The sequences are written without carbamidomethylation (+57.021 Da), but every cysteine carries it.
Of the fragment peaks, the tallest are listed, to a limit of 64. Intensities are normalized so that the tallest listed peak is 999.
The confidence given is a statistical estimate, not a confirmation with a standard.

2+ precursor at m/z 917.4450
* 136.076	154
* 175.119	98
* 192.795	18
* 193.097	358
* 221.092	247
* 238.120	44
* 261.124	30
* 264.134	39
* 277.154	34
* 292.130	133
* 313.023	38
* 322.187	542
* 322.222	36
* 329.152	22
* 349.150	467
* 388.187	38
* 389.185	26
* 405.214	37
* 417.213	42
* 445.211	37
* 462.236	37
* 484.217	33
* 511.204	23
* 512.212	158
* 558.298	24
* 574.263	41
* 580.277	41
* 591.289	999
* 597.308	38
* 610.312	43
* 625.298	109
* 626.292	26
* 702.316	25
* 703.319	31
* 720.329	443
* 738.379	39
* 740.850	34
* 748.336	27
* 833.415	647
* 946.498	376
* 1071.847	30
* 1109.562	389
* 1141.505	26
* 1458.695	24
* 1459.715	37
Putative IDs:
#1 GYRGYQYLLEPGDFR (90%)
PTMs: none
Error: -5.0 ppm
Matched intensity: 86%
Cleavages seen: 8 of 14
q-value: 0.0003
Source protein: Beta-crystallin B1 (CRYBB1, P53674)
Residues: 200-214
Taxon: Homo sapiens
Termini: one end was not made by the enzyme
Stretches of unproven order: G1-Y2, R3-Q6, P11-D13
Marked peaks: imm. Y = 136.076; y1 = 175.119; a2 = 193.097; b2 = 221.092; internal YQ-CO = 264.134; internal YL = 277.154; internal YQ = 292.130; y2 = 322.187; internal GYQ = 349.150; internal QYL = 405.214; y7^2 = 417.213; internal GYQY = 512.212; y5-NH3 = 574.263; y5 = 591.289; y10-H2O^2 = 610.312; y6-H2O = 702.316; y6 = 720.329; y7 = 833.415; y8 = 946.498; y9 = 1109.562

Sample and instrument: Biological source: Homo sapiens. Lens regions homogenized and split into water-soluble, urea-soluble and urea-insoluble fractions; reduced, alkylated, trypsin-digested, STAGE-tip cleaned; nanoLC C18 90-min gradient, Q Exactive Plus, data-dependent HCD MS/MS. Experimental condition: material: lens fiber cells; extract: urea-insoluble fraction; lens region: outer nucleus. Proteins were subjected to digestion with trypsin. Acquired with HCD fragmentation.